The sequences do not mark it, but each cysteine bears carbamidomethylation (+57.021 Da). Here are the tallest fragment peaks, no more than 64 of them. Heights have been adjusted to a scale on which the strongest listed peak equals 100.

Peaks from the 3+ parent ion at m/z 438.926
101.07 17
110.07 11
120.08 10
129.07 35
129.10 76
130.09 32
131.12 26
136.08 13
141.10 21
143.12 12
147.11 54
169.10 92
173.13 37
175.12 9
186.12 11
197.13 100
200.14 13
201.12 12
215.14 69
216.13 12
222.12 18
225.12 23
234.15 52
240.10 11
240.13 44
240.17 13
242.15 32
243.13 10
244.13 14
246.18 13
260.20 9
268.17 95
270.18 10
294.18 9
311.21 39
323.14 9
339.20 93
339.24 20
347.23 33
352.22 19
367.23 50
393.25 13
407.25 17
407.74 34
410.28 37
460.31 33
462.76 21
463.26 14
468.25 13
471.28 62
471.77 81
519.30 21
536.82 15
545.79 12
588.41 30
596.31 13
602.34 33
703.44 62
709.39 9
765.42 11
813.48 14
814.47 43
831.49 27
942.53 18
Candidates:
1) EILQQN(deam)KILSK (99%)
Modifications: deamidation on N6; Chemical formula: C58H103N15O19; Bond coverage: 8 of 10; Observed mass: 1313.756 Da; Order not fixed by the main ion series: E1-I2, L3-Q4
Explained peaks:
101.07 17 imm(Q)
110.07 11 unknown
120.08 10 unknown
129.07 35 unknown
129.10 76 y1-H2O
130.09 32 y1-NH3
131.12 26 unknown
136.08 13 unknown
141.10 21 unknown
143.12 12 unknown
147.11 54 y1
169.10 92 unknown
173.13 37 unknown
175.12 9 unknown
186.12 11 unknown
197.13 100 unknown
200.14 13 unknown
201.12 12 unknown
215.14 69 a2
216.13 12 y2-H2O
222.12 18 unknown
225.12 23 b2-H2O
234.15 52 y2
240.10 11 unknown
240.13 44 unknown
240.17 13 unknown
242.15 32 unknown
243.13 10 b2
244.13 14 unknown
246.18 13 unknown
260.20 9 unknown
268.17 95 unknown
270.18 10 unknown
294.18 9 unknown
311.21 39 unknown
323.14 9 unknown
339.20 93 unknown
339.24 20 unknown
347.23 33 y3
352.22 19 y6 2+
367.23 50 unknown
393.25 13 unknown
407.25 17 y7-H2O 2+
407.74 34 y7-NH3 2+
410.28 37 unknown
460.31 33 y4
462.76 21 unknown
463.26 14 unknown
468.25 13 unknown
471.28 62 y8-H2O 2+
471.77 81 y8-NH3 2+
519.30 21 unknown
536.82 15 y9 2+
545.79 12 unknown
588.41 30 y5
596.31 13 unknown
602.34 33 unknown
703.44 62 y6
709.39 9 unknown
765.42 11 unknown
813.48 14 y7-H2O
814.47 43 y7-NH3
831.49 27 y7
942.53 18 y8-NH3

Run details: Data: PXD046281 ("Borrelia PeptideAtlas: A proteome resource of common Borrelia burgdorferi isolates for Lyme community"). Sample organism: Borreliella burgdorferi. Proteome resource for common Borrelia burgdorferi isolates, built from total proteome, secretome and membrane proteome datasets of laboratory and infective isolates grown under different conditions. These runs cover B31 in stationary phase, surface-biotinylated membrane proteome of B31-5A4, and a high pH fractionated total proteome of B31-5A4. Recorded for this sample: run type: fraction series; strain: B31-5A4; extract: total proteome, high pH reversed-phase fractionation; fraction: fraction 14.